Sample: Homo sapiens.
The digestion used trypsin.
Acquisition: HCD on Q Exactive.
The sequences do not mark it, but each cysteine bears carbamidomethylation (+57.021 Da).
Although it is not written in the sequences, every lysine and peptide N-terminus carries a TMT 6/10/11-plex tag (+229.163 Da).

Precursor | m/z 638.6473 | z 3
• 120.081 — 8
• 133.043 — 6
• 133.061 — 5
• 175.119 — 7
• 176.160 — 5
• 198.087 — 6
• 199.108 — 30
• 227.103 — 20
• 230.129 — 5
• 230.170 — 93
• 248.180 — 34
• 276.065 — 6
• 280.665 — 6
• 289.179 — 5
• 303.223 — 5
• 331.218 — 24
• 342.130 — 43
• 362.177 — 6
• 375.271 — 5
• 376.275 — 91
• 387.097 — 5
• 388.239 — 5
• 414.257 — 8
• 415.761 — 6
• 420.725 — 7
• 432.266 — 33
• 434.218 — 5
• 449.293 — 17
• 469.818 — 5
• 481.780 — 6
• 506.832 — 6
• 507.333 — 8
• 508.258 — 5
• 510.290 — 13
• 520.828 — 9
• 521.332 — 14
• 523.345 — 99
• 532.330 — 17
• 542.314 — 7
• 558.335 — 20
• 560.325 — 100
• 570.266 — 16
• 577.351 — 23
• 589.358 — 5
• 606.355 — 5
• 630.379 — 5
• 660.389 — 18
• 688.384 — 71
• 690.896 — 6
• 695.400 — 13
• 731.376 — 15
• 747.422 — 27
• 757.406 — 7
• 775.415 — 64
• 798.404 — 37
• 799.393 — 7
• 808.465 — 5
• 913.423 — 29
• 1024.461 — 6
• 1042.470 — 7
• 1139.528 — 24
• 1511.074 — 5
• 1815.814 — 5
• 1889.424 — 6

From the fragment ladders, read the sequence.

The uncharged mass of the precursor at m/z 638.6473 (3+) is 1912.920 Da.

With water plus a proton (19.018) as the starting point, the y ladder from the C-terminus reads:
y1 376.275: +357.257 = K(+229.16)
y2 523.345: +147.070 = F
y4 798.404: +275.059 = maybe C(+57.02) + D; order not shown
y5 913.423: +115.019 = D
y6 1042.470: +129.047 = E
y7 1139.528: +97.058 = P
Going from the last y ion to the whole peptide (MH+): 774.40 = unidentified residues

Reading the b ions from the N-terminus, with a proton (1.007) as the start:
b1 331.218: +330.211 = T with the terminal +229.16
b2 432.266: +101.048 = T
b3 560.325: +128.059 = Q
b4 688.384: +128.059 = Q
b5 775.415: +87.031 = S

These singly charged ions give only part of the sequence: TTQQSPED{275.059}FK.

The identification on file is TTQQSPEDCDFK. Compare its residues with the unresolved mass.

- C[Carbamidomethyl]D: calculated 275.058, observed 275.059
Its calculated mass is 1912.924 Da, and the precursor gives 1912.920.

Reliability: almost certain, 99%
Annotated peaks: 376.275 [y1+ +K], 523.345 [y2+ +F], 798.404 [y4+ +CD], 913.423 [y5+ +D], 1042.470 [y6+ +E], 1139.528 [y7+ +P], 570.266 [y7++], 331.218 [b1+ +T], 432.266 [b2+ +T], 560.325 [b3+ +Q], 688.384 [b4+ +Q], 775.415 [b5+ +S], 1024.461 [y6-H2O+], 414.257 [b2-H2O+], 542.314 [b3-H2O+], 757.406 [b5-H2O+], 303.223 [a1+], 532.330 [a3+], 660.389 [a4+], 747.422 [a5+], 199.108 [int(PE-CO)], 227.103 [int(PE)], 276.065 [int(DC)], 342.130 [int(PED)], 120.081 [immonium F], 133.043 [immonium C(cam)], 230.170 [tag ion]